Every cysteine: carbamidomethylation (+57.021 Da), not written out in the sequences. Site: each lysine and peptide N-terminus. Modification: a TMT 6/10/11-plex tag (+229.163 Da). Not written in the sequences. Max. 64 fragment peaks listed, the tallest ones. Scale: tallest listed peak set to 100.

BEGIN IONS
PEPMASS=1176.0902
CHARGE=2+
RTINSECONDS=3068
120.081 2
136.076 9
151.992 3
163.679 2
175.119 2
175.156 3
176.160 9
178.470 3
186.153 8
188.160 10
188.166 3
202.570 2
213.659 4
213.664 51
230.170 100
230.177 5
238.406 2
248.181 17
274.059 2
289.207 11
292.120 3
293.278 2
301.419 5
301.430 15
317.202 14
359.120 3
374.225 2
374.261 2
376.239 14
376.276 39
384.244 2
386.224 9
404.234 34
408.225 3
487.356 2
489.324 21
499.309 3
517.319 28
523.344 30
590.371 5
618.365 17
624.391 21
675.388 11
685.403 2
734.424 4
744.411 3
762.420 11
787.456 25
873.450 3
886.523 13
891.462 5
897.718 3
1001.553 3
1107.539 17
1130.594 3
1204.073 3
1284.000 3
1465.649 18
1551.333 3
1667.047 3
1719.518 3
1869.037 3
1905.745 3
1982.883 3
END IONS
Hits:
1) SSLTGSETDNEDVYTFK	99%
Mods: only the fixed ones
Chemical formula: C96[13C]8H161N21[15N]2O38
Monoisotopic mass: 2350.1582 Da
Precursor error: +3.3 ppm
Intensity explained: 72%
Backbone bonds with an ion: 15 of 16
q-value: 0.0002
Taxon: Mus musculus
Measured neutral mass: 2350.166 Da
Residues the ladder does not order: T8-D9
Marked peaks:
  376.28 y1
  523.34 y2
  624.39 y3
  787.46 y4
  886.52 y5
  1001.55 y6
  1130.59 y7
  317.20 b1
  404.23 b2
  517.32 b3
  618.37 b4
  675.39 b5
  762.42 b6
  891.46 b7
  1107.54 b9
  1465.65 b12
  386.22 b2-H2O
  499.31 b3-H2O
  744.41 b6-H2O
  873.45 b7-H2O
  289.21 a1
  376.24 a2
  489.32 a3
  590.37 a4
  734.42 a6
  359.12 internal-DNE
  120.08 F immonium
  136.08 Y immonium
  230.17 cleaved tag

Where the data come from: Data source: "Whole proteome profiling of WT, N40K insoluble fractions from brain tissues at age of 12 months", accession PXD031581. Species: Mus musculus. Insoluble proteome of hippocampus from 12-month-old wild-type and N40K transgenic mice (splicing-related Alzheimer's disease model) was profiled to find protein changes in insoluble fractions. Samples were TMT-multiplexed and fractionated by basic pH reverse-phase chromatography before LC-MS/MS. Recorded for this sample: run type: fraction series; material: hippocampus; time: 12 months of age; extract: RIPA-insoluble fraction (8 M urea, 2% SDS); tmt mix: wild type and N40K transgenic; fraction: 36. Digestion: trypsin. Spectra from Q Exactive HF, fragmentation method HCD.